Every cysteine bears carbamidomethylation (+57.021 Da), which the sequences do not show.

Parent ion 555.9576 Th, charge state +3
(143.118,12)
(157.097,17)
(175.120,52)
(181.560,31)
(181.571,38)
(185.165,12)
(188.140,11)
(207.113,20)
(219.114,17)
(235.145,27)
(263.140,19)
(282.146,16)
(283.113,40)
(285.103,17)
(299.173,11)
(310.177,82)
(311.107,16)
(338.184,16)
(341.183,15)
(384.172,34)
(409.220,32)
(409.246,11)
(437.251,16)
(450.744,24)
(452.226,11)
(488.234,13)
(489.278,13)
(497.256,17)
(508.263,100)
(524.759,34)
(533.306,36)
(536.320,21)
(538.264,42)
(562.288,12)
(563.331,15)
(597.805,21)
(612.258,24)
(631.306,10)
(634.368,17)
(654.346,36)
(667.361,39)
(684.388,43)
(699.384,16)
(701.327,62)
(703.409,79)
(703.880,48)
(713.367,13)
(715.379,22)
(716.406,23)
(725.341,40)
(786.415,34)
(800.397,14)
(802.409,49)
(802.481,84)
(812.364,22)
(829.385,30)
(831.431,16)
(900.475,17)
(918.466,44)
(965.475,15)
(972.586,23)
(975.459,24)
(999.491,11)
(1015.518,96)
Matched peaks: {"K(ac) immonium": 143.118, "y1": 175.120, "b2": 285.103, "y2": 338.184, "b3": 384.172, "y3": 409.220, "b4": 497.256, "y4": 538.264, "b5": 667.361, "y5": 701.327, "y6-NH3": 812.364, "y6": 829.385, "y7": 999.491}
Proposed peptide: M[+15.9949]HVLK[+42.0106]K[+42.0106]QYEAYR
Probability correct: 0.90
Chemical formula: C75H116N20O21S
Share of listed intensity explained: 21%
Bond coverage: 10 of 11
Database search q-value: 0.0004
From protein: Polyadenylate-binding protein, cytoplasmic and nuclear (PAB1, P04147)
Residues: 301-312
Protein's organism: Saccharomyces cerevisiae
Observed mass: 1664.851 Da
Residues the ladder does not order: M1-H2

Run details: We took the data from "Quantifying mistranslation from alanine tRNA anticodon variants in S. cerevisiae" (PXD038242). The material is from Saccharomyces cerevisiae. Bead-beating lysis, reduction/alkylation, LysC digestion (or Sulfo-NHS acetylation plus trypsin for Lys variants), C18 stage-tip desalting; C18 nanoLC 95-min gradient, Orbitrap Eclipse data-dependent HCD MS/MS. Digest: trypsin. The spectra come from Orbitrap Eclipse, and fragmentation was by HCD.